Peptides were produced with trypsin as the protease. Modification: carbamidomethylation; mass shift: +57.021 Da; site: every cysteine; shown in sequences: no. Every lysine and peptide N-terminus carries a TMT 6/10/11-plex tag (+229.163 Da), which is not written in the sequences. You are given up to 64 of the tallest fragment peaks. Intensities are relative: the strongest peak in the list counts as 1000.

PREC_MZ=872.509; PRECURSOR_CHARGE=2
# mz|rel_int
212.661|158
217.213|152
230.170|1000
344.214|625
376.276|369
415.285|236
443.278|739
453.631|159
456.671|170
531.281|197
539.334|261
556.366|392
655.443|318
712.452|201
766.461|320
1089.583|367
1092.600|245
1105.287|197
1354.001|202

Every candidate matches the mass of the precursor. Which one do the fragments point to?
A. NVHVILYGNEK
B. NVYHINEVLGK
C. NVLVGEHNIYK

Answer: C
b and y ions matched to peaks: 3 for A, 3 for B and 10 for C.

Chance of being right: 99%
Peak identities: 230.17 -> cleaved tag; 344.21 -> b1; 376.28 -> y1; 415.29 -> a2; 443.28 -> b2; 539.33 -> y2; 556.37 -> b3; 655.44 -> b4; 712.45 -> b5; 766.46 -> y4; 1089.58 -> y7; 1092.60 -> b8